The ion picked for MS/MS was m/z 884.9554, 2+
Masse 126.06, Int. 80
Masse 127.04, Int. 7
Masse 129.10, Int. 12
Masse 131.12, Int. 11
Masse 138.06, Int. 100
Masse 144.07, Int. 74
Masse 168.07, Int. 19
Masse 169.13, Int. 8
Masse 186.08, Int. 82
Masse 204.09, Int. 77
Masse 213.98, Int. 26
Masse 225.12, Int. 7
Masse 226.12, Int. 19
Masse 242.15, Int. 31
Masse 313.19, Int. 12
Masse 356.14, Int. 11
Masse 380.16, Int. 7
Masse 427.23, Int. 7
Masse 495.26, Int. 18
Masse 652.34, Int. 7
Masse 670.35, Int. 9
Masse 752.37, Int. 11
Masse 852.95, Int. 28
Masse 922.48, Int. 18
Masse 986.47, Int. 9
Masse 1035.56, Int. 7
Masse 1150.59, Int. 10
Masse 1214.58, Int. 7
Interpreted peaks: 242.15 [b_2], 852.95 [precursor-CH4SO++], 495.26 [y_4], 129.10 [y_1-H2O], 313.19 [b_3], 752.37 [y_7-CH4SO], 986.47 [y_9], 670.35 [b_6], 652.34 [b_6-H2O], 1214.58 [y_11], 225.12 [b_2-NH3], 427.23 [b_4]
Shortlist:
- IQANKDLGIM[+15.9949]SSPNHK | very likely
Mods: oxidation on M10; Molecular formula: C74H125N23O25S; Cleavages seen: 7 of 15; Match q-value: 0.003; Source protein: Uncharacterized protein (DPMN_117771, A0A9D4JPL9); Organism: Dreissena polymorpha

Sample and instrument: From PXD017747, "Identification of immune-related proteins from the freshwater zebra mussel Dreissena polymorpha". Sample origin: Dreissena polymorpha. Digestion of the proteins employed trypsin. Tandem mass spectra were obtained on Q Exactive HF.